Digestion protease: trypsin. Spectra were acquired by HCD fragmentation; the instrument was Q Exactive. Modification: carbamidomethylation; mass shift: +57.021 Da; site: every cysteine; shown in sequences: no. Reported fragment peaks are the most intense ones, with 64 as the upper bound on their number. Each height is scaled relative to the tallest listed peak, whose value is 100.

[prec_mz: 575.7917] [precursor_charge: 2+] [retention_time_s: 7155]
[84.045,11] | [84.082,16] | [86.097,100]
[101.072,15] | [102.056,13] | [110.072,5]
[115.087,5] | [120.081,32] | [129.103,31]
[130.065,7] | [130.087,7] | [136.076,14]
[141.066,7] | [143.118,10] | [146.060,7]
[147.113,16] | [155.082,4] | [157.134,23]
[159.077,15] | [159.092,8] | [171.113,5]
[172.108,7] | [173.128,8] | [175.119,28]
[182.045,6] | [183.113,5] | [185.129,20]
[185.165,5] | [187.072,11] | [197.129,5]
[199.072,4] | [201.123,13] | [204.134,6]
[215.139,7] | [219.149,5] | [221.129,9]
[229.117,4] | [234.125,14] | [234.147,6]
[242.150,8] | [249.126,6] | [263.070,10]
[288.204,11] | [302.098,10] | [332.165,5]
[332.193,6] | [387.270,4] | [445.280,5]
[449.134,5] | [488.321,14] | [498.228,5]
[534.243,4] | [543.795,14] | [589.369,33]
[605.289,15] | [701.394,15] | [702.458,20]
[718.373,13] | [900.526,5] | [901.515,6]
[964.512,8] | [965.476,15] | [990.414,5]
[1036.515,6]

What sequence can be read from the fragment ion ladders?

The 2+ precursor ion, m/z 575.7917, has neutral mass 1149.569 Da.

With water plus a proton (19.018) as the starting point, the y ladder from the C-terminus reads:
y1 175.119: +156.101 = R
y2 288.204: +113.085 = L/I
y3 387.270: +99.066 = V
y4 488.321: +101.051 = T
y5 589.369: +101.048 = T
y6 702.458: +113.089 = L/I
y8 964.512: +262.054 = possibly D + M(+15.99)
What is left from the last y ion to MH+: 186.06 = possibly W, or A + D, or E + G

b series, read from the N-terminus, starting from a proton (1.007):
b? 187.072: +186.065 = possibly W, or A + D, or E + G
b? 302.098: +115.026 = D
b? 449.134: +147.036 = M(+15.99)

Combined: [gap 186.065]DM[Oxidation]LTTVLR. These steps give only the mass of each gap. Read L as L or I.

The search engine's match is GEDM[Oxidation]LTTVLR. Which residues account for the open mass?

- GE: calculated 186.064, observed 186.065
Peptide mass: 1149.570 Da (calculated).

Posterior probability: 99%
Ion assignments:
175.119 → y1
288.204 → y2
387.270 → y3
488.321 → y4
589.369 → y5
702.458 → y6
964.512 → y8
187.072 → b2
302.098 → b3
449.134 → b4
159.077 → a2
543.795 → precursor-CH4SO^2+
84.045 → immonium E-H2O
86.097 → immonium L/I
102.056 → immonium E